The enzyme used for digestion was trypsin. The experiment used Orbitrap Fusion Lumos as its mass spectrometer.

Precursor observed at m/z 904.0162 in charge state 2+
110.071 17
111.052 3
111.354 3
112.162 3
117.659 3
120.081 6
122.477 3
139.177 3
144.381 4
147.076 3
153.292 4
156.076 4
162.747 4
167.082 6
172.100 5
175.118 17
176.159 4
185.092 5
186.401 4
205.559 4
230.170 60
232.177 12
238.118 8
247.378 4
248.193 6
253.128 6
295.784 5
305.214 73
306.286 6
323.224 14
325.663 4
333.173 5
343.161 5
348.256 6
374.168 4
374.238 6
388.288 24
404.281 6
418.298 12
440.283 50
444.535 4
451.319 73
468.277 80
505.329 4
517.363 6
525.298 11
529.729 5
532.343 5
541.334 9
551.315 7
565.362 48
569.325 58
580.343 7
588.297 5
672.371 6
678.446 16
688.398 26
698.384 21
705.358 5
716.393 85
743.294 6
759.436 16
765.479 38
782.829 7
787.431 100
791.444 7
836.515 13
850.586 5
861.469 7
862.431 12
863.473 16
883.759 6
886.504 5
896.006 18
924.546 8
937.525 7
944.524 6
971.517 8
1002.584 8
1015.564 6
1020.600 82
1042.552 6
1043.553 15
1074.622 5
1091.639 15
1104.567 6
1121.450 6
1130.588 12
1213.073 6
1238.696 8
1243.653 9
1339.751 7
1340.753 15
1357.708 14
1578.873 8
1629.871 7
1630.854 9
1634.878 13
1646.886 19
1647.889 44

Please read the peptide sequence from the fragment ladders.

Precursor neutral mass is 1806.018 Da (m/z 904.0162, charge state 2+).

The y series goes from the C-terminus, and its starting value is water plus a proton (19.018):
y1 451.319: +432.301 = K(+304.21)
y2 565.362: +114.043 = N
y3 678.446: +113.084 = L/I
y4 765.479: +87.033 = S
y5 836.515: +71.036 = A
y7 1020.600: +184.085 = a gap that may be P + S (this step gives no order)
y8 1091.639: +71.039 = A
y9 1238.696: +147.057 = F
y10 1339.751: +101.055 = T
Mass difference, last y ion to MH+: 467.27 = Y with the terminal +304.21

b ladder, read from the N-terminal end, beginning with a proton (1.007):
b1 468.277: +467.270 = Y with the terminal +304.21
b2 569.325: +101.048 = T
b3 716.393: +147.068 = F
b4 787.431: +71.038 = A
b6 971.517: +184.086 = a gap that may be P + S (this step gives no order)
b7 1042.552: +71.035 = A

What the steps support is [TMTpro]-YTFA{184.086}ASLNK[TMTpro]; they leave the rest open. Leu and Ile weigh the same, so both are written L.

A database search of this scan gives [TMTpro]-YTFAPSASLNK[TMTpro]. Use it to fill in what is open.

- PS: calculated 184.085, observed 184.086
Calculated mass 1806.017 Da; observed 1806.018 Da.

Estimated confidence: 99%
Peak annotations: 787.431 (b4), 716.393 (b3), 1020.600 (y7), 468.277 (b1), 305.214 (cleaved tag), 451.319 (y1), 569.325 (b2), 440.283 (a1), 565.362 (y2), 765.479 (y4), 688.398 (a3), 698.384 (b3-H2O), 759.436 (a4), 678.446 (y3), 1091.639 (y8), 836.515 (y5), 541.334 (a2), 971.517 (b6), 1002.584 (y7-H2O), 1238.696 (y9), 551.315 (b2-H2O), 1339.751 (y10), 167.082 (internal PS-H2O), 120.081 (immonium F), 1042.552 (b7), 343.161 (internal PSAS), 185.092 (internal PS)